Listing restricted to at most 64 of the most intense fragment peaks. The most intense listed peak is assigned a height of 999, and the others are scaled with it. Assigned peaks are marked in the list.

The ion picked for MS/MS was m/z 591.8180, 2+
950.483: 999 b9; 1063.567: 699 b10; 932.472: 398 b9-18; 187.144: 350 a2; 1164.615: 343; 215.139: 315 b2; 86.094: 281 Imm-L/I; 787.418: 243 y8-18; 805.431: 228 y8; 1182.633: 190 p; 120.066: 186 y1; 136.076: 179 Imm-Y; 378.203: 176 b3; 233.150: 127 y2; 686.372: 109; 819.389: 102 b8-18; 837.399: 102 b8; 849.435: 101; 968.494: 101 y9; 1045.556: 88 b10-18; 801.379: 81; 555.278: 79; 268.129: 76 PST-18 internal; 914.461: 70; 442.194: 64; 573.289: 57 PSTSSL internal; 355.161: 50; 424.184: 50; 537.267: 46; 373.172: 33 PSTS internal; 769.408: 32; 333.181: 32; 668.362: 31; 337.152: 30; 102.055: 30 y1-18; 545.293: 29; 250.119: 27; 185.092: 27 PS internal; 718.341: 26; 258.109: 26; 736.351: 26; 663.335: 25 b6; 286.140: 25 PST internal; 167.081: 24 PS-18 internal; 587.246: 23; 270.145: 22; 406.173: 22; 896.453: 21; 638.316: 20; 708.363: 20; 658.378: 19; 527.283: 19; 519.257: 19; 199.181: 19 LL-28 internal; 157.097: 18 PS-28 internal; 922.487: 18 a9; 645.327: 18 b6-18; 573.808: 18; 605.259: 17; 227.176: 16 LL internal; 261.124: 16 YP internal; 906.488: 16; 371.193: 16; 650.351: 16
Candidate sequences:
  TLYPSTSSLLT - very strong
PTMs: none
Calculated monoisotopic mass: 1181.6180 Da
Cleavages seen: 6 of 10
From protein: Signal transducing adapter molecule 1 (STAM, Q92783)
Residues: 196-206
Species: Homo sapiens
Measured neutral mass: 1181.621 Da
Order not fixed by the main ion series: T1-L2, P4-T6

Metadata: The specimen is from Homo sapiens. Conditions of this sample: run type: fraction series; strain: SK-N-MC expressing HLA-A*02:01; material: cells; health: Ewing sarcoma; treatment: untreated; extract: HLA class I peptides (bb7.2 immunoprecipitation); fraction: 2. Protease: none. MS used: Orbitrap Fusion.